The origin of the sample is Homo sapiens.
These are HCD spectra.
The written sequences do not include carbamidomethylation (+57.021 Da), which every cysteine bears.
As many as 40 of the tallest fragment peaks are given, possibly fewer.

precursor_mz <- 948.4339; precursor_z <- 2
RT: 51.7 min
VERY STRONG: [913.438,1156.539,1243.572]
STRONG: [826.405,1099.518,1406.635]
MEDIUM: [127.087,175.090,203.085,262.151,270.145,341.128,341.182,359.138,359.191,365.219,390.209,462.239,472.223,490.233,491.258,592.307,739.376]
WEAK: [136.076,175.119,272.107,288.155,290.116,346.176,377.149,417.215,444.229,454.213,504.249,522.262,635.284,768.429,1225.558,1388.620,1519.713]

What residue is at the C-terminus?
Arginine, R.

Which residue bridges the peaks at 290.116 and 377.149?
The spacing of 87.033 matches serine (S), whose residue mass is 87.032.

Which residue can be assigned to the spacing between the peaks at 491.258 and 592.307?
The interval measures 101.049 and matches threonine (T), residue mass 101.048.

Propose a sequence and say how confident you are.
AMSSLYSGWSSFTTGASR, probability 0.99

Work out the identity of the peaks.
1243.572  y12+
913.438  y9+
1156.539  y11+
1406.635  y13+
826.405  y8+
1099.518  y10+
592.307  y6+
203.085  b2+
359.138  b4-H2O+
390.209  y4+
270.145  internal SSL-H2O
739.376  y7+
491.258  y5+
472.223  b5-H2O+
175.090  a2+
490.233  b5+
462.239  a5+
262.151  y2+
136.076  immonium Y
290.116  b3+
1519.713  y14+
288.155  internal SSL
272.107  b3-H2O+
635.284  b6-H2O+
377.149  b4+
1225.558  y12-H2O+
175.119  y1+
1388.620  y13-H2O+

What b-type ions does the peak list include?
b2, b3, b4 and b5.

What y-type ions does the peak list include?
y1, y2, y4, y5, y6, y7, y8, y9, y10, y11, y12, y13 and y14.